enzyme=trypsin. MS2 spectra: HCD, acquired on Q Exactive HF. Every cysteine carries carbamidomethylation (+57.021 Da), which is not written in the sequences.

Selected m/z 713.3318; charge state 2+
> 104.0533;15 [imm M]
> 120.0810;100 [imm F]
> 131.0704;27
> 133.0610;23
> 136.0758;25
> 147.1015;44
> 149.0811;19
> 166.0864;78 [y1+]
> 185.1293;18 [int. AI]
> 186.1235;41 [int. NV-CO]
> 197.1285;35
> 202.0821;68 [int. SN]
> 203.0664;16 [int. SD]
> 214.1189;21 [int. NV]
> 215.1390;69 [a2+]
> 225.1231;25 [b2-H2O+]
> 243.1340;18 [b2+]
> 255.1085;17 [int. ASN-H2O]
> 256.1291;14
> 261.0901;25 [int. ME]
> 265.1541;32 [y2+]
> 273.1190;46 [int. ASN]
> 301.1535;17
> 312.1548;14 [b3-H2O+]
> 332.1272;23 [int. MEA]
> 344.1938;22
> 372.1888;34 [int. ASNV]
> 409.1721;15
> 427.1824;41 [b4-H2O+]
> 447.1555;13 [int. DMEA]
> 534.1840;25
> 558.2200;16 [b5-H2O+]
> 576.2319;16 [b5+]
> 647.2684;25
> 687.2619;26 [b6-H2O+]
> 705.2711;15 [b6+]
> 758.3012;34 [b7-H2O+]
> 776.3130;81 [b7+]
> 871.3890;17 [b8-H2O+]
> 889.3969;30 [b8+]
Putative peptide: ELSDMEAIASNVF
Confidence in the match: 99%
Monoisotopic mass: 1424.6493 Da; Mass error: -0.2 ppm; Matched intensity: 77%; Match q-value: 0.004; Measured neutral mass: 1424.649 Da; Specificity: one end was not made by the enzyme